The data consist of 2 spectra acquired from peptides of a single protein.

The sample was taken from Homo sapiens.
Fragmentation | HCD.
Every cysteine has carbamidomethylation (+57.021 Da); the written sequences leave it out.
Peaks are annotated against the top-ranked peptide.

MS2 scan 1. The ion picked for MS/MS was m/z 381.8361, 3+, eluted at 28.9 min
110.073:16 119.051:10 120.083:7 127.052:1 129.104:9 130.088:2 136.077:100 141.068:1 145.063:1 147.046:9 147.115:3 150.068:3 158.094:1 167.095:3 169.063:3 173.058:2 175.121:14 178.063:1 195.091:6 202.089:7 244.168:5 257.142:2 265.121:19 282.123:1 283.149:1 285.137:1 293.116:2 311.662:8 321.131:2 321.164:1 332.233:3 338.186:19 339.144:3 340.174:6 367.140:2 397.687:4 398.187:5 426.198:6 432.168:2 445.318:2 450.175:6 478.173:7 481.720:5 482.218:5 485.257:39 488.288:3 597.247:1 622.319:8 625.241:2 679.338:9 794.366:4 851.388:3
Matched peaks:
110.073 imm H
120.083 imm F
136.077 imm Y
145.063 internal-GN(+0.98)-CO
158.094 y1-NH3
167.095 internal-GH-CO
173.058 internal-GN(+0.98)
175.121 y1
195.091 internal-GH
257.142 internal-HF-CO
265.121 a2
285.137 internal-HF
293.116 b2
311.662 y4²⁺
338.186 y2
340.174 y5²⁺
367.140 internal-GN(+0.98)GH
397.687 y6²⁺
426.198 y7²⁺
485.257 y3
622.319 y4
679.338 y5
794.366 y6
851.388 y7
Possible identities:
1) YEGN(+0.98)GHFYR (99%)

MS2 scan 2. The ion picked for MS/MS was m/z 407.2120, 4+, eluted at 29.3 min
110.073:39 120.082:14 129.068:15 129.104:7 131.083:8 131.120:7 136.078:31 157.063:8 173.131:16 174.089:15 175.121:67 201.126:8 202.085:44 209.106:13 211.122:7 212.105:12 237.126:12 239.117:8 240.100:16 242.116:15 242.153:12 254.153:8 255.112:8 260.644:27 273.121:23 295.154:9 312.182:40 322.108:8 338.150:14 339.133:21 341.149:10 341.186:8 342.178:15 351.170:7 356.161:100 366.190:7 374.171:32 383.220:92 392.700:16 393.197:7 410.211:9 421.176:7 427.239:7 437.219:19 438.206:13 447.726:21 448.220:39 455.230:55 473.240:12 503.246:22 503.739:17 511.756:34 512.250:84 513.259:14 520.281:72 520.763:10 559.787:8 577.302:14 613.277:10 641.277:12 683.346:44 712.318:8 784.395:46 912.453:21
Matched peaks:
110.073 imm H
136.078 imm Y
173.131 internal-TV-CO
174.089 a2
175.121 y1
201.126 internal-TV
202.085 b2
209.106 internal-HA
242.153 internal-LQ
255.112 b3-H2O
260.644 y4²⁺
273.121 b3
295.154 y2-NH3
312.182 y2
342.178 y5²⁺
356.161 b4-H2O
366.190 y3-NH3
374.171 b4
383.220 y3
392.700 y6²⁺
447.726 y7-H2O²⁺
448.220 y7-NH3²⁺
455.230 b5-H2O
473.240 b5
511.756 y8-H2O²⁺
512.250 y8-NH3²⁺
520.281 y4
520.763 y8²⁺
577.302 y9²⁺
683.346 y5
784.395 y6
912.453 y7
Possible identities:
1) NSATVLQQTYHAHR (99%)

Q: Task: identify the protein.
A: Urokinase-type plasminogen activator (PLAU, P00749).

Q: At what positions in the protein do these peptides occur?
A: YEGNGHFYR (71-79), NSATVLQQTYHAHR (95-108).

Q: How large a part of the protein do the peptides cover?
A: 5% (23 of 431 residues).